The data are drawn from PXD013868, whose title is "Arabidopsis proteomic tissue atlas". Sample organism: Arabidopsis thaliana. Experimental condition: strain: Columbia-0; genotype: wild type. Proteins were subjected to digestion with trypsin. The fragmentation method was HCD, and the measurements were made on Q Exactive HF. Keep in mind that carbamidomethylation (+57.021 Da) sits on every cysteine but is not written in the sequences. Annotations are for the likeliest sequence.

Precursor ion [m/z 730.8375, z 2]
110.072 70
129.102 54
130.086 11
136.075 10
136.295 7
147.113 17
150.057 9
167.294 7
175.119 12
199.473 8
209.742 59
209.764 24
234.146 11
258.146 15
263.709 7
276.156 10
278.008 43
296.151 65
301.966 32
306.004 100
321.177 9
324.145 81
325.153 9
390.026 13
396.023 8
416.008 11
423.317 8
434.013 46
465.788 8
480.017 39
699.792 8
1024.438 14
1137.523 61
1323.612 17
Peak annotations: 147.113 = y1 +K, 234.146 = y2 +S, 321.177 = y3 +S, 1024.438 = y10, 1137.523 = y11 +L, 1323.612 = y12 +W, 324.145 = b2 +HW, 129.102 = y1-H2O, 130.086 = y1-NH3, 296.151 = a2, 110.072 = immonium H
What it could be:
1. HWLEEESSAASSK (0.99)
Mods: none; Elemental formula: C62H93N17O24; Theoretical neutral mass: 1459.6579 Da; Explained intensity: 45%; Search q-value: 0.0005; Organism: Arabidopsis thaliana; Precursor neutral mass: 1459.660 Da; Stretches of unproven order: E4-A10